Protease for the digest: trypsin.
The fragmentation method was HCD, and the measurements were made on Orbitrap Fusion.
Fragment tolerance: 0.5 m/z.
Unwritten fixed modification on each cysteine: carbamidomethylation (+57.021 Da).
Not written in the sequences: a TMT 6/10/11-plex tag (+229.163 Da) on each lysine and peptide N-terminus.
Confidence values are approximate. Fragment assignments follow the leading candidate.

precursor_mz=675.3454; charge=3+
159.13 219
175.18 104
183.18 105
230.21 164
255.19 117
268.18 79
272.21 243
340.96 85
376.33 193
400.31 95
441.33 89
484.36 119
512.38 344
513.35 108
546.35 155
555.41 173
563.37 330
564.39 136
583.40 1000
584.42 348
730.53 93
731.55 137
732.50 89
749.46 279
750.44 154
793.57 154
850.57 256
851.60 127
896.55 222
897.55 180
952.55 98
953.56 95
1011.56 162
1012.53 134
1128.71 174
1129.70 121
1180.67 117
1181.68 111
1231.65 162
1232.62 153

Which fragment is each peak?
{"175.18": "y1 +R", "272.21": "y2 +P", "400.31": "y3 +Q", "563.37": "y4 +Y", "749.46": "y5 +W", "896.55": "y6 +F", "1011.56": "y7 +D", "1231.65": "y9 +GY", "441.33": "b3 +PGG", "512.38": "b4 +A", "583.40": "b5 +A", "340.96": "b6²⁺ +P", "793.57": "b7 +L", "850.57": "b8 +G", "1128.71": "b10 +YD", "731.55": "b12²⁺ +FW", "255.19": "y2-NH3", "546.35": "y4-NH3", "484.36": "a4", "555.41": "a5", "159.13": "immonium W", "513.35": "b4 isotope", "564.39": "y4 isotope", "584.42": "b5 isotope", "750.44": "y5 isotope", "851.60": "b8 isotope", "1129.70": "b10 isotope", "1232.62": "y9 isotope"}

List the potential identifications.
PGGAAPLGYDFWYQPR (confidence 0.99)

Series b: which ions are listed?
b3, b4, b5, b6, b7, b8, b10 and b12.